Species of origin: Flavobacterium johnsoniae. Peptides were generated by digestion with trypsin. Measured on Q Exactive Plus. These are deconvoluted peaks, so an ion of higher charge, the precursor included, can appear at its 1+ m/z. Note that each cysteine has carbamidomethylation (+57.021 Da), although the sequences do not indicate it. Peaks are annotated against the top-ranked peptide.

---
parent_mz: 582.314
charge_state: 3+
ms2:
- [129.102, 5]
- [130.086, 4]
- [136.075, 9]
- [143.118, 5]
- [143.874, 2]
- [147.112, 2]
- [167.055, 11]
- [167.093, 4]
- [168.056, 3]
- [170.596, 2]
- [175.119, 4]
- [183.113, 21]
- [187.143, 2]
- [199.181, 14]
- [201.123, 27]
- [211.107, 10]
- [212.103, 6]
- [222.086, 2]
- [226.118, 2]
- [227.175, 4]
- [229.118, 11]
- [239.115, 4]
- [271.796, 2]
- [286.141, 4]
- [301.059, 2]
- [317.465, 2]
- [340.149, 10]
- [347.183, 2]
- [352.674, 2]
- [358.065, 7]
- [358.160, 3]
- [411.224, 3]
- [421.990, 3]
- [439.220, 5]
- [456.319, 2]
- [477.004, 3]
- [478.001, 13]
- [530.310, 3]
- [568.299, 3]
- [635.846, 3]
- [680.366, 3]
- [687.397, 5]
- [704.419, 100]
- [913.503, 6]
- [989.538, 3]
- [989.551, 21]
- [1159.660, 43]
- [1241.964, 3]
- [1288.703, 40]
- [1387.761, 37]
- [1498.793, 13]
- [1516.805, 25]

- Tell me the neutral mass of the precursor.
  1743.920 Da [(m/z − 1.00728) × 3].

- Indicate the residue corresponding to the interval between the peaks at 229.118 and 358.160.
  Measured gap 129.042 versus residue mass 129.043: a match to glutamate (E).

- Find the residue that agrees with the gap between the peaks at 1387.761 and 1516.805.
  A difference of 129.044 is observed; it matches glutamate (E), residue mass 129.043.

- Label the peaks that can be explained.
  {"y1 +R": 175.119, "y5": 704.419, "y8 +GLD": 989.551, "y10 +GI": 1159.660, "y11 +E": 1288.703, "y12 +V": 1387.761, "y13 +E": 1516.805, "b2 +EV": 229.118, "b3 +E": 358.160, "y5-NH3": 687.397, "y11-H2O 2+": 635.846, "y13-H2O": 1498.793, "b2-H2O": 211.107, "b3-H2O": 340.149, "b4-H2O": 439.220, "a2": 201.123, "internal VEG": 286.141, "internal PLYR": 530.310, "immonium Y": 136.075}

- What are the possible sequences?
  1) EVEVEGIGLDPLYRR [0.99]

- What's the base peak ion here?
  m/z 704.419 is labelled y5, which refers to the last 5 residues (PLYRR), charge 1+.